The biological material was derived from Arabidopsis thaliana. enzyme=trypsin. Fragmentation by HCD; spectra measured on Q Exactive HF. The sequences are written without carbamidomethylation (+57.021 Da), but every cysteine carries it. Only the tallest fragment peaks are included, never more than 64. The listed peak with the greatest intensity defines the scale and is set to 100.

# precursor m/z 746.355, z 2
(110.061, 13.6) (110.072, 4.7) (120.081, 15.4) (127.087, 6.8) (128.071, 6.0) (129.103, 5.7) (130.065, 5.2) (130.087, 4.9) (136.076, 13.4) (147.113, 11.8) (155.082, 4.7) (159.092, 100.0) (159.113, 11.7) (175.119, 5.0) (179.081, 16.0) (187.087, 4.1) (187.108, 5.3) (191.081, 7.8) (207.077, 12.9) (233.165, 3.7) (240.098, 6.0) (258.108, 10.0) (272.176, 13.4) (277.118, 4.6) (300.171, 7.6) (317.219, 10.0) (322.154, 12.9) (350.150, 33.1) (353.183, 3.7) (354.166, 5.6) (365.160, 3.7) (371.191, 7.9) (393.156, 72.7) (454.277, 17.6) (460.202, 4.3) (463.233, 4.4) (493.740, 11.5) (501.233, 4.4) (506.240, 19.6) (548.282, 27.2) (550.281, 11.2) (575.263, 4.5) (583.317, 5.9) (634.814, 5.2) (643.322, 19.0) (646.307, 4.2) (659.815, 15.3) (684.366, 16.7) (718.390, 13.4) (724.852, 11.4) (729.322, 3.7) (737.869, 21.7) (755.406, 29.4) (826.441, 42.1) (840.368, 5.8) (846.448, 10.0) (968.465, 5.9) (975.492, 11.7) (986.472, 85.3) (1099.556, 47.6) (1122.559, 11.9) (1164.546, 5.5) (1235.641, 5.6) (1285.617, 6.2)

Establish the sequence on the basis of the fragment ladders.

The neutral mass of the precursor (m/z 746.355, 2+) is 1490.695 Da.

Starting from water plus a proton (19.018), the y series reads from the C-terminus:
y1 147.113: +128.095 = K
y3 317.219: +170.106 = tentatively A + V, or G + L/I, order unknown
y4 454.277: +137.058 = H
y5 583.317: +129.040 = E
y6 684.366: +101.049 = T
y7 755.406: +71.040 = A
y8 826.441: +71.035 = A
y9 986.472: +160.031 = C(+57.02)
y10 1099.556: +113.084 = L/I
Mass difference, last y ion to MH+: 392.15 = an open gap

The b-ion series, read from the N-terminus, with a start of 1.007 (one proton):
b1 207.077: +206.070 = Y with the terminal +43.01
b2 393.156: +186.079 = W
b3 506.240: +113.084 = L/I

Sequence with mass gaps: [Carbamyl]-YWLCAATEH<gap 170.106>K. L is written for L/I.

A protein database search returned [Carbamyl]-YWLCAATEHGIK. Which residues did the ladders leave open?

The gap of 170.106 is GI, calculated 170.106.
Its calculated mass is 1490.698 Da, and the precursor gives 1490.695.

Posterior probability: 85%
Assigned peaks:
* 110.072 = imm H
* 129.103 = y1-H2O
* 130.087 = y1-NH3
* 136.076 = imm Y
* 147.113 = y1
* 159.092 = imm W
* 179.081 = a1
* 207.077 = b1
* 272.176 = internal WL-CO
* 300.171 = internal WL
* 317.219 = y3
* 365.160 = a2
* 393.156 = b2
* 454.277 = y4
* 460.202 = internal WLC
* 493.740 = y9²⁺
* 506.240 = b3
* 550.281 = y10²⁺
* 583.317 = y5
* 634.814 = y11-NH3²⁺
* 643.322 = y11²⁺
* 684.366 = y6
* 755.406 = y7
* 826.441 = y8
* 968.465 = y9-H2O
* 986.472 = y9
* 1099.556 = y10